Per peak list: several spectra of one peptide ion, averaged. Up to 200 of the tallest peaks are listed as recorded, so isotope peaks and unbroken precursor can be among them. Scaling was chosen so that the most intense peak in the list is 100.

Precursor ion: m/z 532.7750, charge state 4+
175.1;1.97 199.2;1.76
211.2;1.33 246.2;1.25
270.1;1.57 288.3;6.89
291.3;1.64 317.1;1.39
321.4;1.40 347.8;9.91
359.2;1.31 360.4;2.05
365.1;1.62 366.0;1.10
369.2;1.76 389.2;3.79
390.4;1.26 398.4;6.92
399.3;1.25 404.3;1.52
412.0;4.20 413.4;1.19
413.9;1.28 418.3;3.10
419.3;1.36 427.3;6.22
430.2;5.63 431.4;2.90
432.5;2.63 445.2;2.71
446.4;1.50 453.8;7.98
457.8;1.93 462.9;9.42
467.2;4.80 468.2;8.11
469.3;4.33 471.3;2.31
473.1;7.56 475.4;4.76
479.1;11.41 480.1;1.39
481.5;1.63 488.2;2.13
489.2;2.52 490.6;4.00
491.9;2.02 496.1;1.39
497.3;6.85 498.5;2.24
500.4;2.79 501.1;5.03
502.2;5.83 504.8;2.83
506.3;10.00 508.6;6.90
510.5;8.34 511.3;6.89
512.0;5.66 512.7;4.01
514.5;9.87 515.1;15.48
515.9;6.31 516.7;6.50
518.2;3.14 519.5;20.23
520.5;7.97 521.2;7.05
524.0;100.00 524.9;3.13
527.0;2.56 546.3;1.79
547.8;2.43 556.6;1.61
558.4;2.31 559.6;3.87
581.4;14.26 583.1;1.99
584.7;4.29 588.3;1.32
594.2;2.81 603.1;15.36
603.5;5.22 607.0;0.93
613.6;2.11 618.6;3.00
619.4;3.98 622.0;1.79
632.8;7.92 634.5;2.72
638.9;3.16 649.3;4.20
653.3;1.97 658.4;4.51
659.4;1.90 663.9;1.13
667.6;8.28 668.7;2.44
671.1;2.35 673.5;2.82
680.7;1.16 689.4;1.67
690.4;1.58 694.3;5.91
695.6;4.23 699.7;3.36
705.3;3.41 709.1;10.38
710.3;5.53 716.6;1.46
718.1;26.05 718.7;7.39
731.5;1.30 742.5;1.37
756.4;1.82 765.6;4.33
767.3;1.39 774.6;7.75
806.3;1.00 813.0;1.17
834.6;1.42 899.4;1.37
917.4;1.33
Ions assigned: 603.1 is y11++ | 667.6 is y12++ +E | 718.1 is y13++ +T | 479.1 is y13+++ | 468.2 is b4+ | 581.4 is b5+ +L | 347.8 is b6++ +I | 462.9 is b8++ +TE | 506.3 is b9++ +S
Interpretation: RPDVLITESTYGTASHQPR
Est. probability: 0.99
Other possibilities: none found
PTMs: none
Chemical formula: C91H146N28O31
Monoisotopic mass: 2127.0709 Da
Explained intensity: 18%
Source protein: Endoribonuclease ysh1 (ysh1, O13794)
Residues: 204-222
Protein's organism: Schizosaccharomyces pombe

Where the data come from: The sample was prepared from Schizosaccharomyces pombe. Acquired with CID fragmentation. The fragment scans are low resolution (about ±0.5 m/z).